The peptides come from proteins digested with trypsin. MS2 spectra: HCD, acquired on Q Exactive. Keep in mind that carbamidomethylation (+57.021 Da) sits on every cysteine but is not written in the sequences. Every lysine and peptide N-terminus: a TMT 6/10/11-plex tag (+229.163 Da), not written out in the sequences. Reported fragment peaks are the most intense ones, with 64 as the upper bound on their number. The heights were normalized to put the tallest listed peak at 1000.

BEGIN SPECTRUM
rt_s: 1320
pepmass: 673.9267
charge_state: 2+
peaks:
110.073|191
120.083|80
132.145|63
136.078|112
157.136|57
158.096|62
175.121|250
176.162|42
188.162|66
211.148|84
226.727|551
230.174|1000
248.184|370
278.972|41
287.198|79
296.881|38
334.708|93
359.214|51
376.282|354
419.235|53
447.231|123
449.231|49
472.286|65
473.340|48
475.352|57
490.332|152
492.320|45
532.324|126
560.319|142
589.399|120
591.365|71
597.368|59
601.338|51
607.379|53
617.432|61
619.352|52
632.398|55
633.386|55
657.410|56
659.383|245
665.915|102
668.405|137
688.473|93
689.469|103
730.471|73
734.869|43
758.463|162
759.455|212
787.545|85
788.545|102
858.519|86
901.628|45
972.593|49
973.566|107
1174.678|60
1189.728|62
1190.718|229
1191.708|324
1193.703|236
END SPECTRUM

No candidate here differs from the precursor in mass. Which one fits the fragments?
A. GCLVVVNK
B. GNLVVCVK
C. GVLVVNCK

Selected: A, GCLVVVNK.

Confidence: very high
Annotation:
mz,ion
376.28,y1
490.33,y2
589.40,y3
688.47,y4
787.55,y5
287.20,b1
447.23,b2
560.32,b3
659.38,b4
758.46,b5
419.24,a2
532.32,a3
730.47,a5
230.17,whole tag